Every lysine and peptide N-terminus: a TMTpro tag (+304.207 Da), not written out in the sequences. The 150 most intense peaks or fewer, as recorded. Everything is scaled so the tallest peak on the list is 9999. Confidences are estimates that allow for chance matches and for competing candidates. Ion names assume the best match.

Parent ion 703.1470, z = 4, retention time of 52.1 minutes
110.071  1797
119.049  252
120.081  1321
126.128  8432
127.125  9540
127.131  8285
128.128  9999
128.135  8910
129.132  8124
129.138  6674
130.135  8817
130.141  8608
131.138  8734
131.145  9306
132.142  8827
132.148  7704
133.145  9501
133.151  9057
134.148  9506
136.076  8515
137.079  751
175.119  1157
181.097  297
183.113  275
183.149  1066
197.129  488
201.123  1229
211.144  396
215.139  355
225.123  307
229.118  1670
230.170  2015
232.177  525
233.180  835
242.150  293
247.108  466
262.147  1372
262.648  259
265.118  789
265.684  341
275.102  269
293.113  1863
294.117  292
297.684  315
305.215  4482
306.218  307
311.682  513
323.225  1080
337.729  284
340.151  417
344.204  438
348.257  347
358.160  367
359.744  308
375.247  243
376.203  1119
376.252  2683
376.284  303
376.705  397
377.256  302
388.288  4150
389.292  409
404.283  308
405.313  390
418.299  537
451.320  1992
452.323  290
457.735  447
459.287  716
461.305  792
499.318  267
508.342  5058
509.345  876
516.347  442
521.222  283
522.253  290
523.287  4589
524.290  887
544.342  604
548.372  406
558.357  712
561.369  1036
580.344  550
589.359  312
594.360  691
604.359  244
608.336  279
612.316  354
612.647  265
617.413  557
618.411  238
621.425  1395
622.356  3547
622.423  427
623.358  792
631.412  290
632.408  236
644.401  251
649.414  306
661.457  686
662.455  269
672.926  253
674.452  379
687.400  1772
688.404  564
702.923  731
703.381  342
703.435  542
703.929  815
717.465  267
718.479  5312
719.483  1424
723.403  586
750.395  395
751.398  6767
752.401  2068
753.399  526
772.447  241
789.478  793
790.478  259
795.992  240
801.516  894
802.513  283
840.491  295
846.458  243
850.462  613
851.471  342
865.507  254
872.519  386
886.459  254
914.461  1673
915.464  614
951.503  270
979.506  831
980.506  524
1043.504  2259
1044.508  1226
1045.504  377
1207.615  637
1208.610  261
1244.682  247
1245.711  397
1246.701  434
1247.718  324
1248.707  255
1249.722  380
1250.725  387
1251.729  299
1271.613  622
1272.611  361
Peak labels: 451.320 = y1; 508.342 = y2; 621.425 = y3; 718.479 = y4; 359.744 = y4^2+; 865.507 = y5; 649.414 = y6^2+; 376.252 = b1; 523.287 = b2; 622.356 = b3; 751.398 = b4; 914.461 = b5; 1043.504 = b6; 1271.613 = b8; 801.516 = y5-CH4SO; 617.413 = y6-CH4SO^2+; 459.287 = b2-CH4SO; 558.357 = b3-CH4SO; 687.400 = b4-CH4SO; 850.462 = b5-CH4SO; 979.506 = b6-CH4SO; 1207.615 = b8-CH4SO; 348.257 = a1; 594.360 = a3; 723.403 = a4; 183.149 = int(PL-CO); 201.123 = int(VE-CO); 211.144 = int(PL); 229.118 = int(VE); 242.150 = int(LQ); 265.118 = int(EY-CO); 275.102 = int(EY-H2O); 293.113 = int(EY); 340.151 = int(EID-H2O); 358.160 = int(EID); 521.222 = int(VEYE); 561.369 = int(QK); 580.344 = int(KM[Oxidation]); 674.452 = int(LQK); 789.478 = int(DLQK); 790.478 = int(KM[Oxidation]PL); 136.076 = immonium Y; 305.215 = intact tag; 126.128 = tag reporter; 127.125 = tag reporter; 127.131 = tag reporter; 128.128 = tag reporter; 128.135 = tag reporter; 129.132 = tag reporter; 129.138 = tag reporter; 130.135 = tag reporter; 130.141 = tag reporter; 131.138 = tag reporter; 131.145 = tag reporter; 132.142 = tag reporter; 132.148 = tag reporter; 133.145 = tag reporter; 133.151 = tag reporter; 134.148 = tag reporter; 137.079 = immonium Y isotope; 294.117 = int(EY) isotope; 306.218 = intact tag isotope; 377.256 = b1 isotope; 452.323 = y1 isotope; 509.345 = y2 isotope; 524.290 = b2 isotope; 623.358 = b3 isotope; 688.404 = b4-CH4SO isotope; 719.483 = y4 isotope; 752.401 = b4 isotope; 753.399 = b4 2nd isotope; 802.513 = y5-CH4SO isotope; 851.471 = b5-CH4SO isotope; 915.464 = b5 isotope; 980.506 = b6-CH4SO isotope; 1044.508 = b6 isotope; 1045.504 = b6 2nd isotope; 1208.610 = b8-CH4SO isotope; 1272.611 = b8 isotope
Possible sequences:
1) AM[Oxidation]VEYEIDLQKM[Oxidation]PLGK: 0.99
Chemical formula: C107[13C]21H212N22[15N]6O36S2
Neutral mass: 2808.559 Da
Order taken from the database: I7-D8, L9-Q10

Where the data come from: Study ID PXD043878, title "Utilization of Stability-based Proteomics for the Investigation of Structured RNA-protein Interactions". Organism: Homo sapiens. Recorded for this sample: strain: LNCaP; material: nuclear lysate. Digestion enzyme: trypsin. MS2 spectra: HCD, acquired on Orbitrap Exploris 480.